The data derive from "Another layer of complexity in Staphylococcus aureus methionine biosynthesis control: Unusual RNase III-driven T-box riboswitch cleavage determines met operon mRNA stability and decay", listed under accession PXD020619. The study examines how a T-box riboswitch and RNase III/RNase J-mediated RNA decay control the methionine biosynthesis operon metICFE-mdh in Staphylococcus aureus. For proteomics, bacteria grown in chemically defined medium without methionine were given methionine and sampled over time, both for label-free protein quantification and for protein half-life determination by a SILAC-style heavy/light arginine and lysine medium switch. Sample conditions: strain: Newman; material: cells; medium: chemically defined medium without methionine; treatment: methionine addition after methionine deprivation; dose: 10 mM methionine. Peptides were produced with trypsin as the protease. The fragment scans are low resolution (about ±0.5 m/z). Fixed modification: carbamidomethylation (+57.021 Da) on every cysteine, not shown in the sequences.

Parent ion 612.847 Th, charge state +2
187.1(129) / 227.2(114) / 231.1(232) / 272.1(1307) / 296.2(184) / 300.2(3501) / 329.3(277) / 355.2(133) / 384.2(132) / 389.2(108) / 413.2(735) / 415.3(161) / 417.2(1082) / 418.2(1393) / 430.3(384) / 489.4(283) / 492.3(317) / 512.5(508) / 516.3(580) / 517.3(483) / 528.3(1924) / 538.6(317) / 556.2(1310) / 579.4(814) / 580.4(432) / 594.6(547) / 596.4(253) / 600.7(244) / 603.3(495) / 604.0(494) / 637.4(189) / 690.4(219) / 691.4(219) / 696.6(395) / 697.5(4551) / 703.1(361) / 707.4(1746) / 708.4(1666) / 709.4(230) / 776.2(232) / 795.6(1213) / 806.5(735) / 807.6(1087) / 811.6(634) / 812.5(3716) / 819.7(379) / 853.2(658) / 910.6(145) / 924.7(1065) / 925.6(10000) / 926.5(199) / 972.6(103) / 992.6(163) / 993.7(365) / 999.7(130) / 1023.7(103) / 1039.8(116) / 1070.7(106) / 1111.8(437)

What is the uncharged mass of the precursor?
Taking the proton mass 1.00728 off the m/z and then multiplying by 2 gives 1223.679 Da.

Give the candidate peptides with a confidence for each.
IWLDPGIGFAK(+8), near certain, 99%

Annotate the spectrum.
a2 or y5++ 272.1
b2 300.2
y4 430.3
b4 528.3
y10++ 556.2
parent-H2O++ 604.0
y7 697.5
b7 795.6
y8 812.5
y9 925.6
y9 M+1 926.5
y10 1111.8

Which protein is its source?
Dihydropteroate synthase (folP, O05701), residues 164 to 174; the same sequence is also encoded elsewhere (other genes: 2).

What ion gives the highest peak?
That's y9 at m/z 925.6, in other words the last 9 residues (LDPGIGFAK), charge 1+.

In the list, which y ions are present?
y4, y7, y8, y9 and y10.

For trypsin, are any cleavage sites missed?
The peptide contains none.